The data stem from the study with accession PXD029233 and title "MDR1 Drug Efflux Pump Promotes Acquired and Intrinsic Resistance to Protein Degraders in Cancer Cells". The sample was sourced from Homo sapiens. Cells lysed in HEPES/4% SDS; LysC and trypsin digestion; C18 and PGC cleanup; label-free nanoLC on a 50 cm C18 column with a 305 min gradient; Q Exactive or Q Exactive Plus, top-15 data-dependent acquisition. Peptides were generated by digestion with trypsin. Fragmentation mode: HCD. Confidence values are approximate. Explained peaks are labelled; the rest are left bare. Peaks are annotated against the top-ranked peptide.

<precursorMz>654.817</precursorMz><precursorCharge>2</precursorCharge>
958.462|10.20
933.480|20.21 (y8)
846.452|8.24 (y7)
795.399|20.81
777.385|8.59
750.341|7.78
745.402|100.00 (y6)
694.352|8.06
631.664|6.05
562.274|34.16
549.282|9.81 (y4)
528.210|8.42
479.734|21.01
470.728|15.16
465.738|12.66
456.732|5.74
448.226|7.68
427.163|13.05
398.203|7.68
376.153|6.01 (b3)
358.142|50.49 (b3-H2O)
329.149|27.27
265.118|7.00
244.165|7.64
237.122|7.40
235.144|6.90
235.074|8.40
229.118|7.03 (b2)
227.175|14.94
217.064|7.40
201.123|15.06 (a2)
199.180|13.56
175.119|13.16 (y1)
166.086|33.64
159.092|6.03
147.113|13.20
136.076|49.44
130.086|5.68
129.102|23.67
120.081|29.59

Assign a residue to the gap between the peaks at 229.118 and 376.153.
For a gap of 147.035, the match is methionine (M) with oxidation, with residue mass 147.035.

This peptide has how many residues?
It contains 11 residues.

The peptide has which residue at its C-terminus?
R, that is, arginine.

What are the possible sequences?
EVM[Oxidation]STPVTC[Carbamidomethyl]LR [near certain, 99%]

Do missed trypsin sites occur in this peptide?
The peptide contains none.

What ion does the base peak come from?
At m/z 745.402: y6, corresponding to the last 6 residues (PVTCLR), charge 1+.

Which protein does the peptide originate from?
H(+)/Cl(-) exchange transporter 7 (CLCN7, P51798), residues 629 to 639.